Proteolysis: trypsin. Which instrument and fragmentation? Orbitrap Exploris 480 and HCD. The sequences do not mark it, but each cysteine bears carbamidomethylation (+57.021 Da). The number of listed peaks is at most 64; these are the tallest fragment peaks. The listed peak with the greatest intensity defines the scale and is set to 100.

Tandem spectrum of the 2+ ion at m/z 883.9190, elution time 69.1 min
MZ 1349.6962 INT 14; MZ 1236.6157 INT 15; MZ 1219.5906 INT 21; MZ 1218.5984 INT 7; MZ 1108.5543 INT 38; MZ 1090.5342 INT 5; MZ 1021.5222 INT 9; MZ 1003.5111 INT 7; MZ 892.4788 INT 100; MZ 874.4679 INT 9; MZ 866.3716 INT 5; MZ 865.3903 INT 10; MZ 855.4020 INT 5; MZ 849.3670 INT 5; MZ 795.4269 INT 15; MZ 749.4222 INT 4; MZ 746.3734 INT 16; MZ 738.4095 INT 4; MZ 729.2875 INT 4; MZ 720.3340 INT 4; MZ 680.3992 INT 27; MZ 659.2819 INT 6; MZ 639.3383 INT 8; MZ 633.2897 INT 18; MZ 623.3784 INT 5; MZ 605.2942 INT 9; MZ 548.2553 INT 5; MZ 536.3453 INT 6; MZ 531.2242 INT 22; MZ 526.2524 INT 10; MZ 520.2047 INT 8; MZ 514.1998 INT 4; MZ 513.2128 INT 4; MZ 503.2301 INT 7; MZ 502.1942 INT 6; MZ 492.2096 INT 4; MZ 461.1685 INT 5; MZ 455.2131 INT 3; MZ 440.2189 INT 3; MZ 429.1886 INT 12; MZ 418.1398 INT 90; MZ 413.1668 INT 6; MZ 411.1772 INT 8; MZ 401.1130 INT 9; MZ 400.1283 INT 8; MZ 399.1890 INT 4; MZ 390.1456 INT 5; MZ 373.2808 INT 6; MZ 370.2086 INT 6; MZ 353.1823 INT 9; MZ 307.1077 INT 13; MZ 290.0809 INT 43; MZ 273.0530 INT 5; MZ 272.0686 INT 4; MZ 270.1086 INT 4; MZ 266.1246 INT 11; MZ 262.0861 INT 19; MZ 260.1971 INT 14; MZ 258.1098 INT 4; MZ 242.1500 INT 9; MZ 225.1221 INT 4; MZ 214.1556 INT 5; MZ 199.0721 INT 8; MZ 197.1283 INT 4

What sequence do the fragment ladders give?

The precursor has m/z 883.9190 and charge 2+, which gives a neutral mass of 1765.823 Da.

y series | from C-terminus | start H2O + H+ (19.018):
y2 260.1971: +241.1793 = a gap consistent with K + L/I
y3 373.2808: +113.0837 = L/I
y4 536.3453: +163.0645 = Y
y5 623.3784: +87.0331 = S
y6 680.3992: +57.0208 = G
y7 795.4269: +115.0277 = D
y8 892.4788: +97.0519 = P
y9 1021.5222: +129.0434 = E
y10 1108.5543: +87.0321 = S
y11 1236.6157: +128.0614 = Q
y12 1349.6962: +113.0805 = L/I
End of the y ladder to MH+: 417.13 = a stretch of undetermined residues

b fragments, read from the N-terminus, starting with one proton (1.007):
b2 290.0809: +289.0736 = a gap consistent with C(+57.02) + E
b3 418.1398: +128.0589 = Q
b4 531.2242: +113.0844 = L/I
b5 659.2819: +128.0577 = Q

Result: <gap 289.0736>QLQSEPDGSYL<gap 241.1793>, incomplete where a mass is shown. L = Leu or Ile.

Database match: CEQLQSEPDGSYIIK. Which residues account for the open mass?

289.0736 = C(cam)E (calculated 289.073)
241.1793 = IK (calculated 241.179)
Whole peptide: calculated 1765.819 Da, measured 1765.823.

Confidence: 99%
Ion assignments: 892.4788 y8, 418.1398 b3, 290.0809 b2, 1108.5543 y10, 680.3992 y6, 531.2242 b4, 1219.5906 y11-NH3, 262.0861 a2, 633.2897 internal PDGSYI, 1236.6157 y11, 795.4269 y7, 260.1971 y2, 1349.6962 y12, 401.1130 b3-NH3, 874.4679 y8-H2O, 242.1500 internal QL, 1021.5222 y9, 520.2047 internal PDGSY, 400.1283 b3-H2O, 503.2301 a4, 1003.5111 y9-H2O, 1218.5984 y11-H2O, 370.2086 internal QLQ, 373.2808 y3, 659.2819 b5, 536.3453 y4, 214.1556 internal QL-CO, 390.1456 a3, 623.3784 y5, 1090.5342 y10-H2O, 258.1098 internal EQ, 272.0686 b2-H2O, 513.2128 b4-H2O, 729.2875 b6-NH3, 514.1998 b4-NH3, 270.1086 internal PDG